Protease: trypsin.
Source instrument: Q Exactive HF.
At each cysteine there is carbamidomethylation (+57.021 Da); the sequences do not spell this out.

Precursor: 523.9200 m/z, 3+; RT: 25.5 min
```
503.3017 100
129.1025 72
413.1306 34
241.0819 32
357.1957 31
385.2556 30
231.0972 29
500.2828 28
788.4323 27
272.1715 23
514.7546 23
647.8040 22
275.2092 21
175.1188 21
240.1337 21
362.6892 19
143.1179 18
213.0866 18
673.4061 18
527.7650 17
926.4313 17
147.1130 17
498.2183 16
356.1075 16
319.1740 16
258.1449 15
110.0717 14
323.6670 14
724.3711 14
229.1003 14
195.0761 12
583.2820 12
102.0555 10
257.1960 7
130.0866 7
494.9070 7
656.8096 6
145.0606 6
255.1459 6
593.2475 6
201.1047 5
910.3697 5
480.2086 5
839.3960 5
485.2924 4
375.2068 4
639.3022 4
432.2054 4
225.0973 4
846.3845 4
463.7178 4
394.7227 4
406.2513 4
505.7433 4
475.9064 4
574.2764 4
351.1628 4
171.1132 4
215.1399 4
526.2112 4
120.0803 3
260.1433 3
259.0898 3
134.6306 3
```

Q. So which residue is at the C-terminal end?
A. R, that is, arginine.

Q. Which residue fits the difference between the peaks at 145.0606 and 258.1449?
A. The difference is 113.0843, which corresponds to leucine or isoleucine (L/I), residue mass 113.0841.

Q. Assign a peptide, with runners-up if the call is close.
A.
  SGLEEKSDSHDIPR (confidence 0.99)

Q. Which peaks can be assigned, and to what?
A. y3 = 385.2556, y4 = 500.2828, y2 = 272.1715, y11-H2O 2+ = 647.8040, y1 = 175.1188, b3-H2O = 240.1337, y6 2+ = 362.6892, y9 2+ = 527.7650, y8 = 926.4313, b5-H2O = 498.2183, y5 2+ = 319.1740, b3 = 258.1449, imm H = 110.0717, y6 = 724.3711, y10-H2O 2+ = 583.2820, imm E = 102.0555, y13 3+ = 494.9070, y11 2+ = 656.8096, b2 = 145.0606, y2-NH3 = 255.1459, b11 2+ = 593.2475, y7 = 839.3960, b8 = 846.3845, y8 2+ = 463.7178, y12 3+ = 475.9064